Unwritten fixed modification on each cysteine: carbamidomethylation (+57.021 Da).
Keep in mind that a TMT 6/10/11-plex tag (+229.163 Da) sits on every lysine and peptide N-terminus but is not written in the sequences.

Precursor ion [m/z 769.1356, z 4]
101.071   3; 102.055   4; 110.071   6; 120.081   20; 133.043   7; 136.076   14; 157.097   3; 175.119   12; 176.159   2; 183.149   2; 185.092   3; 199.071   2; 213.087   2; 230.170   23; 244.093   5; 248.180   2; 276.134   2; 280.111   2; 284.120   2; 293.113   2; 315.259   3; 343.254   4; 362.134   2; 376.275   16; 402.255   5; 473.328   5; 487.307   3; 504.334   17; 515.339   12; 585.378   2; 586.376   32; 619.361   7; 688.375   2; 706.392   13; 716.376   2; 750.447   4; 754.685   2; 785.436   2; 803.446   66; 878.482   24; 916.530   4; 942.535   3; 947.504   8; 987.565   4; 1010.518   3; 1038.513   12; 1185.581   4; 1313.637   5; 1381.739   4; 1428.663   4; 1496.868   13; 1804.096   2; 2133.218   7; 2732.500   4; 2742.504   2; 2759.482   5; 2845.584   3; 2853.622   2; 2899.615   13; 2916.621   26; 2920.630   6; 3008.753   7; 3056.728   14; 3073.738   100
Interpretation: TALAYECFQDQDNSTLALPSDQK
How sure: 0.99
Error: +0.6 ppm
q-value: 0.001
Precursor neutral mass: 3072.513 Da
Marked peaks:
101.071   3 (imm(Q)); 102.055   4 (imm(E)); 110.071   6 (none); 120.081   20 (imm(F)); 133.043   7 (imm(C(cam))); 136.076   14 (imm(Y)); 157.097   3 (int. PS-CO); 175.119   12 (none); 176.159   2 (none); 183.149   2 (none); 185.092   3 (int. PS); 199.071   2 (none); 213.087   2 (none); 230.170   23 (whole tag); 244.093   5 (int. QD); 248.180   2 (none); 276.134   2 (int. FQ); 280.111   2 (none); 284.120   2 (none); 293.113   2 (int. YE); 315.259   3 (none); 343.254   4 (none); 362.134   2 (none); 376.275   16 (y1); 402.255   5 (b2); 473.328   5 (none); 487.307   3 (y2-NH3); 504.334   17 (y2); 515.339   12 (b3); 585.378   2 (none); 586.376   32 (b4); 619.361   7 (y3); 688.375   2 (none); 706.392   13 (y4); 716.376   2 (none); 750.447   4 (none); 754.685   2 (none); 785.436   2 (y5-H2O); 803.446   66 (y5); 878.482   24 (b6); 916.530   4 (y6); 942.535   3 (none); 947.504   8 (none); 987.565   4 (y7); 1010.518   3 (a7); 1038.513   12 (b7); 1185.581   4 (b8); 1313.637   5 (b9); 1381.739   4 (none); 1428.663   4 (b10); 1496.868   13 (none); 1804.096   2 (none); 2133.218   7 (none); 2732.500   4 (none); 2742.504   2 (none); 2759.482   5 (none); 2845.584   3 (none); 2853.622   2 (none); 2899.615   13 (none); 2916.621   26 (none); 2920.630   6 (none); 3008.753   7 (none); 3056.728   14 (none); 3073.738   100 (none)

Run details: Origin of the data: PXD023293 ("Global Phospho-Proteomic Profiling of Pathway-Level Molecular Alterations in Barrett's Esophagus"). The sample analysed here came from Homo sapiens. Proteolysis was carried out with trypsin. The mass spectrometer was Q Exactive HF-X. Processing: isotope clusters collapsed and converted to charge 1; other peaks left as measured.